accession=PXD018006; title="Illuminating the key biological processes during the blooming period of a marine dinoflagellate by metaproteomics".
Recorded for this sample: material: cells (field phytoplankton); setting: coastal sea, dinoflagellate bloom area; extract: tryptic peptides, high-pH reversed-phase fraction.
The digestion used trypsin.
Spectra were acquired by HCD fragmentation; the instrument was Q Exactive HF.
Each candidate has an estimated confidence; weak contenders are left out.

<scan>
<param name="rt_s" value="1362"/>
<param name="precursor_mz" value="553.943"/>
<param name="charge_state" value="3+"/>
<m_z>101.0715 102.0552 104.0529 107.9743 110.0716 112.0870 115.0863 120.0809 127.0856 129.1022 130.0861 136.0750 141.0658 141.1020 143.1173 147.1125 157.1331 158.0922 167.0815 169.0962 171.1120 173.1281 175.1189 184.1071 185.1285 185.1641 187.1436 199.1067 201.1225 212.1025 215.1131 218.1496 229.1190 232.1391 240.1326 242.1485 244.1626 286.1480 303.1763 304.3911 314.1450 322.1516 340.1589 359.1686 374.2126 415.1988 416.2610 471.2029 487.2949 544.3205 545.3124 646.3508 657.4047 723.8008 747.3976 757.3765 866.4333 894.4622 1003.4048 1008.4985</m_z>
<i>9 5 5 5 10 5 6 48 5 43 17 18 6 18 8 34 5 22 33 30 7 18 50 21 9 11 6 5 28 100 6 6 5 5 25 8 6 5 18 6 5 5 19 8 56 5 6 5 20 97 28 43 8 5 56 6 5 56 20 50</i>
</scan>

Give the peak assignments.
  104.05 imm(M)
  110.07 imm(H)
  112.09 imm(R-17)
  158.09 y1-17
  175.12 y1
  215.11 y2-17
  232.14 y2
  242.15 internal-GLA
  286.15 y3-17
  303.18 y3
  322.15 b3-18
  340.16 b3
  374.21 y4
  471.20 b4
  487.29 y5
  544.32 y6
  657.40 y7
  1003.40 b10

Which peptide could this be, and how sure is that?
TTHMTGTGTDLGLAAGR (0.99)
Apparently also in the isolation window: PNFTTEQIR (2+, m/z 553.29): b2 212.10, b3 359.17, y3 416.26, y5 646.35, y6 747.40, y7 894.46